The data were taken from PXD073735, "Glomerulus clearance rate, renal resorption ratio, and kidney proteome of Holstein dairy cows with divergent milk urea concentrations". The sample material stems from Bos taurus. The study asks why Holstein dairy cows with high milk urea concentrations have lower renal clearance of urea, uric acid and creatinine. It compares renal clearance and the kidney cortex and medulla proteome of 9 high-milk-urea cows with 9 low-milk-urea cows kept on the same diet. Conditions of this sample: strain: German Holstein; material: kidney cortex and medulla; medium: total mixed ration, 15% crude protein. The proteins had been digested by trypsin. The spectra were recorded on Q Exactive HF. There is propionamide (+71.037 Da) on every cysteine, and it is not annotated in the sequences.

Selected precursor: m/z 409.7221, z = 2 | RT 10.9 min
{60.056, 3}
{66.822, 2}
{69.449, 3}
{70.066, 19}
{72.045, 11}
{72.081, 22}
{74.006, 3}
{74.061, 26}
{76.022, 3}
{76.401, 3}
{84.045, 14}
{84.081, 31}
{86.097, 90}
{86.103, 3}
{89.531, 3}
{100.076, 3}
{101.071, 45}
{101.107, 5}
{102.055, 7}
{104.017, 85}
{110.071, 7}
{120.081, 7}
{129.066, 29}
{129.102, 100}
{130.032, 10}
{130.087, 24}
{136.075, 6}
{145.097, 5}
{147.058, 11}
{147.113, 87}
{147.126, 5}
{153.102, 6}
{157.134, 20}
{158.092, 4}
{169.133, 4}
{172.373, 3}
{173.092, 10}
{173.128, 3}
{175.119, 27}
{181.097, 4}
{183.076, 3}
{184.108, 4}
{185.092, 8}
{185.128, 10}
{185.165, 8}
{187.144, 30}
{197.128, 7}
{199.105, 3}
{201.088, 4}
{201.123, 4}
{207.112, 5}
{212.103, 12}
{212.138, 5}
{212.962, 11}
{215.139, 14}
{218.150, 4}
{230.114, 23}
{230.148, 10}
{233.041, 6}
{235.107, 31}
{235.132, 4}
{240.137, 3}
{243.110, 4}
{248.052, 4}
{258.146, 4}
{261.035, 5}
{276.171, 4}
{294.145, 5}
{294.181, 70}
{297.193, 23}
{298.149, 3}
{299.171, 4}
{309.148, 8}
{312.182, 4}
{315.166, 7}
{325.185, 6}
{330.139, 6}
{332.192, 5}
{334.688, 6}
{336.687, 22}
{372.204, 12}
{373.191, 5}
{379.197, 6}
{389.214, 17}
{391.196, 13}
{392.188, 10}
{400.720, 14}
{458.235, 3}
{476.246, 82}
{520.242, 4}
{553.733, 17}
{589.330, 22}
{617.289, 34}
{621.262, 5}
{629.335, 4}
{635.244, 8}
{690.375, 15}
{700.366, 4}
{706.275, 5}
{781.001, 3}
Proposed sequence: GATLSGGQK
Confidence in the match: very strong, 99%
Modified residues: none
Mass error: +0.3 ppm
Organism: Bos taurus
Peak identities: 74.061 -> imm. T, 84.045 -> imm. Q-NH3, 84.081 -> imm. K-NH3, 86.097 -> imm. L/I, 101.071 -> a2, 101.107 -> imm. K, 129.066 -> b2, 129.102 -> y1-H2O, 130.087 -> y1-NH3, 147.113 -> y1, 212.103 -> b3-H2O, 230.114 -> b3, 243.110 -> int(GGQ), 258.146 -> y2-NH3, 315.166 -> y3-NH3, 325.185 -> b4-H2O, 330.139 -> int(SGGQ), 332.192 -> y3, 336.687 -> y7-H2O^2, 372.204 -> y8-H2O^2, 389.214 -> y4, 400.720 -> precursor-H2O^2, 458.235 -> y5-H2O, 476.246 -> y5, 589.330 -> y6, 690.375 -> y7